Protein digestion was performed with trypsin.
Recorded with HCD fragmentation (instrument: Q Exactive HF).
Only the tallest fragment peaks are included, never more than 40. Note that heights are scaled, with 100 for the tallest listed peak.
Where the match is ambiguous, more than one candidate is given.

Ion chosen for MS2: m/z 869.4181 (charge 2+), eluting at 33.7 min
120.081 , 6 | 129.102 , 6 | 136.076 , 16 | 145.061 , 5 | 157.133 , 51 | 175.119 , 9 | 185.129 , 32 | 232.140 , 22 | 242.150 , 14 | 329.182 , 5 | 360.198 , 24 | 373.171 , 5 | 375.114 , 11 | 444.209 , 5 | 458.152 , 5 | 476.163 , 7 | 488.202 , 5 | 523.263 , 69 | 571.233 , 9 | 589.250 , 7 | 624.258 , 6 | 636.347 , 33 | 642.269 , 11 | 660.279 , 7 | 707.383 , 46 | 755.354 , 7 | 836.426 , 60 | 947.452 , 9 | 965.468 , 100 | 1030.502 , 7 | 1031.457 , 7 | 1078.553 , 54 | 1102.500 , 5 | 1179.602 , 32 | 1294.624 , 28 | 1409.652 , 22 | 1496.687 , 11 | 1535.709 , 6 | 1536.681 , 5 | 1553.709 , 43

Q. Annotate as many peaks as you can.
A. 136.08 (Imm-Y), 145.06 (internal-GS), 157.13 (a2+), 175.12 (y1+), 185.13 (b2+), 232.14 (y2+), 242.15 (b3+), 329.18 (b4+), 360.20 (y3+), 373.17 (internal-LGSD), 375.11 (internal-GSDD), 444.21 (b5+), 523.26 (y4+), 636.35 (y5+), 642.27 (b7-H2O+), 660.28 (b7+), 707.38 (y6+), 755.35 (b8-H2O+), 836.43 (y7+), 947.45 (y8-H2O+), 965.47 (y8+), 1031.46 (b10+), 1078.55 (y9+), 1179.60 (y10+), 1294.62 (y11+), 1409.65 (y12+), 1496.69 (y13+), 1535.71 (y14-H2O+), 1536.68 (y14-NH3+), 1553.71 (y14+)

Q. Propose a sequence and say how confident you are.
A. ALGSDDTLEEAIYQGR
Conf.: near certain, 99%
Other contenders: none